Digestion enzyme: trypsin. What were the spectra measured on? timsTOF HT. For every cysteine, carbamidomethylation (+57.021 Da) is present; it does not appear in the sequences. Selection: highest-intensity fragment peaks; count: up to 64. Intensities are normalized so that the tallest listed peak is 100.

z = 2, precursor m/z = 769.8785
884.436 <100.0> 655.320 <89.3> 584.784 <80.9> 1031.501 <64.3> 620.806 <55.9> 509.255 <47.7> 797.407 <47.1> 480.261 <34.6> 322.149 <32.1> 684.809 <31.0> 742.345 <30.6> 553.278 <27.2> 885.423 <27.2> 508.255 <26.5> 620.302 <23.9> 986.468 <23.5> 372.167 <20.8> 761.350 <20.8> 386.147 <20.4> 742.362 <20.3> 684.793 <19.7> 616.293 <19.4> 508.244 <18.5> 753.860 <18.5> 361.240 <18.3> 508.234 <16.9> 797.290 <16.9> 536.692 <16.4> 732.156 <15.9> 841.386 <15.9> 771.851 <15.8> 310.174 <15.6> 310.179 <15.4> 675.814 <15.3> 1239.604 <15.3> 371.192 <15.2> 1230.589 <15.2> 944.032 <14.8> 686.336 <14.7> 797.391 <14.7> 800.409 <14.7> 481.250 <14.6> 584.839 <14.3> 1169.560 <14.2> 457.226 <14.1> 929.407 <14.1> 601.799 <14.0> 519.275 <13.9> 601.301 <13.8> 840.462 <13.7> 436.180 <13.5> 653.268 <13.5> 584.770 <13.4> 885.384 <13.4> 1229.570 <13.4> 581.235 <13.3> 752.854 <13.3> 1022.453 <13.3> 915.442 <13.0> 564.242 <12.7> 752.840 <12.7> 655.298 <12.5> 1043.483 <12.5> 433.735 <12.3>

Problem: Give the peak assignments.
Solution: 310.17 [y2 +YK]; 553.28 [y4 +GW]; 797.39 [y6 +PF]; 884.44 [y7 +S]; 1031.50 [y8 +F]; 584.78 [y9 2+ +H]; 1239.60 [y10 +A]; 620.30 [y10 2+]; 684.81 [y11 2+ +E]; 371.19 [b4]; 508.26 [b5 +H]; 655.32 [b6 +F]; 742.35 [b7 +S]; 986.47 [b9 +PF]; 1043.48 [b10 +G]; 1229.57 [b11 +W]; 675.81 [y11-H2O 2+]; 761.35 [precursor-NH3 2+]; 372.17 [HFS internal]

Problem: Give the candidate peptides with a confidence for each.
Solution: GLEAHFSPFGWYK
Confidence: 99%

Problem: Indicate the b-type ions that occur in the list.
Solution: b4, b5, b6, b7, b9, b10 and b11.

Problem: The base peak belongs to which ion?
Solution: The ion observed at m/z 884.436 is y7. It represents the last 7 residues (SPFGWYK), charge 1+.

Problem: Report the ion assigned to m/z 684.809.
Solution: The ion observed at m/z 684.809 is y11 2+. It represents the last 11 residues (EAHFSPFGWYK), charge 2+.

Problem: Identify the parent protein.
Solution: threonine--tRNA ligase (NEF87_001418, A0ABY6HNP2), residues 152 to 164.